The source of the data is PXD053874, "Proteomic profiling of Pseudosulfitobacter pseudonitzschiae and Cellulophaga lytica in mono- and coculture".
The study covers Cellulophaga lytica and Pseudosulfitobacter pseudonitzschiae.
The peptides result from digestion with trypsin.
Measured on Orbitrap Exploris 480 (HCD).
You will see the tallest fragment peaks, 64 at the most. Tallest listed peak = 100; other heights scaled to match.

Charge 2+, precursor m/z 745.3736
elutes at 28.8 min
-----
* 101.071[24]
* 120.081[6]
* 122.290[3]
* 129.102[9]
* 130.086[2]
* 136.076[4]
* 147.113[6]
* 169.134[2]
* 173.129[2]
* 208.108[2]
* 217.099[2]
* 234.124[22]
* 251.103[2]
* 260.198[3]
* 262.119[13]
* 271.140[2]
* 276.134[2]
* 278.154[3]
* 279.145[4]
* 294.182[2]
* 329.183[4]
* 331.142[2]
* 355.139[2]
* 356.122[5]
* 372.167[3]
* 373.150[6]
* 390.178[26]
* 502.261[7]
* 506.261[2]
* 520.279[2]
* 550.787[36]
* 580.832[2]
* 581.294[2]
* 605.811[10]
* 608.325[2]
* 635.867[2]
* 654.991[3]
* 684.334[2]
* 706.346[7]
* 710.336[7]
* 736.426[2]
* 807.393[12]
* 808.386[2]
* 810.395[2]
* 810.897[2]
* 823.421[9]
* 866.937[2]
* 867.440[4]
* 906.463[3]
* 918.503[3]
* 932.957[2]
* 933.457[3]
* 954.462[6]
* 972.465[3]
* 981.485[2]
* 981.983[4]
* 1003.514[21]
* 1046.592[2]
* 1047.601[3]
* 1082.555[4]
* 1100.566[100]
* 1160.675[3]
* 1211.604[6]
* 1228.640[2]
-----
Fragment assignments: 101.071 -> imm. Q, 120.081 -> imm. F, 129.102 -> y1-H2O, 130.086 -> y1-NH3, 147.113 -> y1, 234.124 -> a2, 262.119 -> b2, 276.134 -> int(FQ), 278.154 -> y2, 294.182 -> int(PPV), 372.167 -> b3-H2O, 373.150 -> b3-NH3, 390.178 -> b3, 502.261 -> y9²⁺, 520.279 -> y4, 550.787 -> y10²⁺, 581.294 -> int(PPVTGE), 605.811 -> y11-H2O²⁺, 706.346 -> y6, 807.393 -> y7, 906.463 -> y8, 1003.514 -> y9, 1082.555 -> y10-H2O, 1100.566 -> y10, 1211.604 -> y11-NH3
Peptide matches:
1. NFQPPVTGEEIMK (very high, 99%)
Calculated monoisotopic mass: 1488.7283 Da; Share of listed intensity explained: 75%; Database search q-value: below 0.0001; Neutral mass: 1488.733 Da